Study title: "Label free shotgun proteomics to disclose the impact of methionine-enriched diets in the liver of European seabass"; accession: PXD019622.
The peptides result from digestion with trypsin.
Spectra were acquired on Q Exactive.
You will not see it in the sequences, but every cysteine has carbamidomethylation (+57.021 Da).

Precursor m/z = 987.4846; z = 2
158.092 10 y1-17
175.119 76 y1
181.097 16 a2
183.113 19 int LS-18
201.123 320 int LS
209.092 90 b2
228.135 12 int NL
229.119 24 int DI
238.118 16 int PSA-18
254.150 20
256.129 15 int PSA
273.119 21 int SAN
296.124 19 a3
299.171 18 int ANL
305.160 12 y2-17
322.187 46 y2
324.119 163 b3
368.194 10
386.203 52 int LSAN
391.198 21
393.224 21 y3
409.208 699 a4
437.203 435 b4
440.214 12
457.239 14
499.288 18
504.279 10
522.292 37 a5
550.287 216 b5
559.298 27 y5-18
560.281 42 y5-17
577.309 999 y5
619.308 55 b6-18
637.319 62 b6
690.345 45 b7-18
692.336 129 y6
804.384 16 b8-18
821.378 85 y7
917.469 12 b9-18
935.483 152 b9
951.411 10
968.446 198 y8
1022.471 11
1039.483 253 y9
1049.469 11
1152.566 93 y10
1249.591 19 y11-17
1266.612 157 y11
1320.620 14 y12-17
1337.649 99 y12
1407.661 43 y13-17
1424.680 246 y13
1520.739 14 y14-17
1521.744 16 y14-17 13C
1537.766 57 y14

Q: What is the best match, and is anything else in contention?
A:
1. (pyro)-QPDILSANLAFEDPSAFR	confident, 99%